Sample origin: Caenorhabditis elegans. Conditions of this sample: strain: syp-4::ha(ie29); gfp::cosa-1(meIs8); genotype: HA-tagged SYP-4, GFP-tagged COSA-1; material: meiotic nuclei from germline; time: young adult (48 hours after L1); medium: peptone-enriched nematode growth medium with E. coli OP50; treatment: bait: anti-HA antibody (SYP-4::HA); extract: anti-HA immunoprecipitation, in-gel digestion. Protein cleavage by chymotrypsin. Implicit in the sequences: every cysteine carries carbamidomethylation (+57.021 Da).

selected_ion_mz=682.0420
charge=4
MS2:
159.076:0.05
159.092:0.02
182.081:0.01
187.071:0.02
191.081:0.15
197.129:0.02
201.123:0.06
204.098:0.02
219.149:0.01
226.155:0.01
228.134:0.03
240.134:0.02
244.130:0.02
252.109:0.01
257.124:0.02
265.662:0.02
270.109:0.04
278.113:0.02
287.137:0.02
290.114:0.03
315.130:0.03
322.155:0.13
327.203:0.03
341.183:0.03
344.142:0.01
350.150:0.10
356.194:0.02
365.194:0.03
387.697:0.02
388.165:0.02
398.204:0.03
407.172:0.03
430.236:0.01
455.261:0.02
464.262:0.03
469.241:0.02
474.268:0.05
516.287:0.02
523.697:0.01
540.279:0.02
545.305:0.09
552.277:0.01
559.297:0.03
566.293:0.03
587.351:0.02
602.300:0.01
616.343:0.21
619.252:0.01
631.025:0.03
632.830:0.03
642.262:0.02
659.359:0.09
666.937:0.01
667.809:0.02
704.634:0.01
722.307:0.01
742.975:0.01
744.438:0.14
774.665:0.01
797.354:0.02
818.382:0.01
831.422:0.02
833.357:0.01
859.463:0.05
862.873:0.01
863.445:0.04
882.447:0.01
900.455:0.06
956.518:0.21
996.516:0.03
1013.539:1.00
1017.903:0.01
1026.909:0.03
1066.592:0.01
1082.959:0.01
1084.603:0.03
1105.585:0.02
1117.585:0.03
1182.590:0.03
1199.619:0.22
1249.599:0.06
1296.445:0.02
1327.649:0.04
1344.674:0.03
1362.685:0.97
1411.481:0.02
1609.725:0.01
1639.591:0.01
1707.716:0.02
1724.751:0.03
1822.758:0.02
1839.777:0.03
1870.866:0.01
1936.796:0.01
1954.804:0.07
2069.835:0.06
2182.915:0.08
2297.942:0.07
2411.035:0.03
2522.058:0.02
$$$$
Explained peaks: 159.076 = a2+, 187.071 = b2+, 265.662 = y5++, 287.137 = a3+, 315.130 = b3+, 387.697 = y7++, 659.359 = y6+, 667.809 = y11-NH3++, 862.873 = y14++, 1026.909 = y17-NH3++, 1082.959 = y18-H2O++, 1609.725 = y13+, 1707.716 = y14-NH3+, 1724.751 = y14+, 1839.777 = y15+, 1936.796 = y16-H2O+, 1954.804 = y16+, 2069.835 = y17+, 2182.915 = y18+, 2297.942 = y19+, 2411.035 = y20+, 2522.058 = y21-NH3+
Proposed sequence: DAQIDLDDDDEEERYEDEGRRAA
ID confidence: 90%
Other candidates: none
Mods: none
Formula: C108H165N33O50
Cleavages seen: 12 of 22
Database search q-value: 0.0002
Protein: Putative rRNA methyltransferase (CELE_H06I04.3, Q9N5N9)
Residues: 585-607
Neutral mass: 2724.139 Da
Peptide ends: one end was not made by the enzyme
Order taken from the database: D1-A2, E11-E16, G19-A23